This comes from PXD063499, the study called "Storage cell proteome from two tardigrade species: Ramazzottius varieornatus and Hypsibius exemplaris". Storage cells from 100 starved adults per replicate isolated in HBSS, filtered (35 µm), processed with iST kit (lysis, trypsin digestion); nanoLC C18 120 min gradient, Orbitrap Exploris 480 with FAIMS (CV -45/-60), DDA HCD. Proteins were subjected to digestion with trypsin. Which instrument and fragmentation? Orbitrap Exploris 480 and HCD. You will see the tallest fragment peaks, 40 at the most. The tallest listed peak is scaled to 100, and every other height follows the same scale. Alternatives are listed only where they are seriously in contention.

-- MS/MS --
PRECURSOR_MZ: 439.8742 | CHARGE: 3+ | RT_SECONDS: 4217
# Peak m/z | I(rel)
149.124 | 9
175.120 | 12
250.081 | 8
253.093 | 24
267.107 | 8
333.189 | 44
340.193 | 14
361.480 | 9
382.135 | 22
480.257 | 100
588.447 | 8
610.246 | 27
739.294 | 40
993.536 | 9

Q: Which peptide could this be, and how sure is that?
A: DHELDEVFSAR
Certainty: high

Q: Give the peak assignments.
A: 175.120 -> y1, 253.093 -> b2, 267.107 -> internal HE, 333.189 -> y3, 382.135 -> b3, 480.257 -> y4, 610.246 -> b5, 739.294 -> b6

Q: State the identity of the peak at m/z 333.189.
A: The m/z 333.189 peak is y3, meaning the last 3 residues (SAR), charge 1+.

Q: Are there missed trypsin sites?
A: No missed sites.

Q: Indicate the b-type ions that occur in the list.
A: b2, b3, b5 and b6.

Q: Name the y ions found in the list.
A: y1, y3 and y4.